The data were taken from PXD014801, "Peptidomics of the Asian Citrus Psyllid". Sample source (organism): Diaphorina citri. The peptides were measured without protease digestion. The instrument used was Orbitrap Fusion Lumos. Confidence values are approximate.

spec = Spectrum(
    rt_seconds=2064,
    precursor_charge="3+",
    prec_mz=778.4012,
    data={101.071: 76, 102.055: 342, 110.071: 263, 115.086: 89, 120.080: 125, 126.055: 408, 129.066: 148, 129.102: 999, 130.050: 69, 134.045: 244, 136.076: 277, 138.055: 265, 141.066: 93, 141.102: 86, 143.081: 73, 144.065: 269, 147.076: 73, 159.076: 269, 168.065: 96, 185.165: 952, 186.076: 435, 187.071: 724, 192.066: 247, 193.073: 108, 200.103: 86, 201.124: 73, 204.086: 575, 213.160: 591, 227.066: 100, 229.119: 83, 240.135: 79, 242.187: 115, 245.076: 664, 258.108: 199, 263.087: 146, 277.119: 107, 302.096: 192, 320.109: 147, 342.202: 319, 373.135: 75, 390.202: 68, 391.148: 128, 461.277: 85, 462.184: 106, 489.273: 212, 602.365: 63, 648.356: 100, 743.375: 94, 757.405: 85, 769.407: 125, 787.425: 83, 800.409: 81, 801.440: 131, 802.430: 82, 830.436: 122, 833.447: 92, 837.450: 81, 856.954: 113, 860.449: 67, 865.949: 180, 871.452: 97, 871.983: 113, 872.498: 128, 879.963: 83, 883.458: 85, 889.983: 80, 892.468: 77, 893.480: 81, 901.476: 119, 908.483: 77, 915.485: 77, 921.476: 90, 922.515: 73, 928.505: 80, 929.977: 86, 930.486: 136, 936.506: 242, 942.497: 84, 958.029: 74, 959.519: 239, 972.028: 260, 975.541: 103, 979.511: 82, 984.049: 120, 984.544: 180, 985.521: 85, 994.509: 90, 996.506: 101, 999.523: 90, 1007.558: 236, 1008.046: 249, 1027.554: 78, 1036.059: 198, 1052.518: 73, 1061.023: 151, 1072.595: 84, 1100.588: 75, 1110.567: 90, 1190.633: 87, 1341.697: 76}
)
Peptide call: IVEFLKNDIKKEDGLEAAGED (confident)
PTMs: none
Chemical formula: C102H165N25O37
Theoretical neutral mass: 2332.1798 Da
Precursor mass error: +0.8 ppm
Share of listed intensity explained: 40%
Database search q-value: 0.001
From protein: Nucleolin-like (LOC108252678, A0A3Q0J2D4)
Location: 192-212
Protein's organism: Diaphorina citri
Order not shown by the fragments: K6-D8, K10-L15
Fragment matches:
102.055	imm E
120.080	imm F
134.045	y(1)
185.165	a(2)
200.103	AAG internal
213.160	b(2)
245.076	y(2)-H2O
258.108	AGE internal
263.087	y(2)
302.096	y(3)-H2O
320.109	y(3)
342.202	b(3)
373.135	y(4)-H2O
390.202	EFL internal
391.148	y(4)
461.277	a(4)
462.184	y(5)
489.273	b(4)
602.365	b(5)
871.983	b(15) 2+
936.506	b(16) 2+
942.497	b(8)-NH3
959.519	b(8)
972.028	b(17) 2+
996.506	y(18) 2+
1007.558	b(18) 2+
1027.554	b(19)-NH3 2+
1036.059	b(19) 2+
1052.518	y(19)-NH3 2+
1061.023	y(19) 2+
1072.595	b(9)
1100.588	b(20) 2+
1110.567	y(20) 2+